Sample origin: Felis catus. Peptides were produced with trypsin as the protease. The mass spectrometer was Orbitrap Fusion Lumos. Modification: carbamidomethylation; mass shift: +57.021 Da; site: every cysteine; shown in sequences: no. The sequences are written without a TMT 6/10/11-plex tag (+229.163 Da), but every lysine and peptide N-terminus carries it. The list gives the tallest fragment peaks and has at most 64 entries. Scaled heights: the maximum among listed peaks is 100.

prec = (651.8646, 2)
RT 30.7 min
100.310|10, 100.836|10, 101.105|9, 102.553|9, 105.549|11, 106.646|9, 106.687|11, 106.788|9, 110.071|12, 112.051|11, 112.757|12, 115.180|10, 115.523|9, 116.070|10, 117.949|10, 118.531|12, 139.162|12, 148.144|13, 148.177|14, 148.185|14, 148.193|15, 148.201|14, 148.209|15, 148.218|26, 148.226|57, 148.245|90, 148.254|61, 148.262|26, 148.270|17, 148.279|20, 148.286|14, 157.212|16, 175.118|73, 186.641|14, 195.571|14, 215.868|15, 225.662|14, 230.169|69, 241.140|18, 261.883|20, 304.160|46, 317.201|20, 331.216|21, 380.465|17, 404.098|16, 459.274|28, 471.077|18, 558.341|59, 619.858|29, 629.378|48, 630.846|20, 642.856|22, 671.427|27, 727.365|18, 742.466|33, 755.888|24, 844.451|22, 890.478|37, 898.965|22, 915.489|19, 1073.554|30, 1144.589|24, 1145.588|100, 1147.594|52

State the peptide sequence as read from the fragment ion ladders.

The precursor appears at m/z 651.8646 with charge 2+; its neutral mass is 1301.715 Da.

y ladder as read from the C-terminus, with water plus a proton (19.018) as the base:
y1 175.118: +156.100 = R
y2 304.160: +129.042 = E
y? 844.451: +540.291 = an unread stretch
y? 915.489: +71.038 = A
Beyond the last y ion, up to the whole peptide (MH+): 387.23 = a gap consistent with A + S, or G + T, after taking off the terminal +229.16

b series | from N-terminus | start H+ (1.007):
b1 317.201: +316.194 = S with the terminal +229.16
b3 459.274: +142.073 = perhaps A + A
b4 558.341: +99.067 = V
b5 629.378: +71.037 = A
b6 742.466: +113.088 = L/I

Across the two ladders, b 317.201 to the complement of y 915.489: 71.04 = A
Across the two ladders, b 742.466 to the complement of y 304.160: 257.10 = a gap consistent with A + W, or C(+57.02) + P, or E + Q

Result: SAAVAL[257.10]ER, incomplete where a mass is shown. L stands for leucine or isoleucine, which have the same mass.

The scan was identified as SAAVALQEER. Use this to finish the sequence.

257.10 = QE (calculated 257.101)
Total: 1301.714 Da calculated, 1301.715 Da from the precursor.

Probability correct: 0.99
Peak labels:
y1: 175.118
whole tag: 230.169
y2: 304.160
b1: 317.201
b3: 459.274
b4: 558.341
b5: 629.378
parent-H2O^2+: 642.856
y6-H2O: 727.365
b6: 742.466
y7: 844.451
y8: 915.489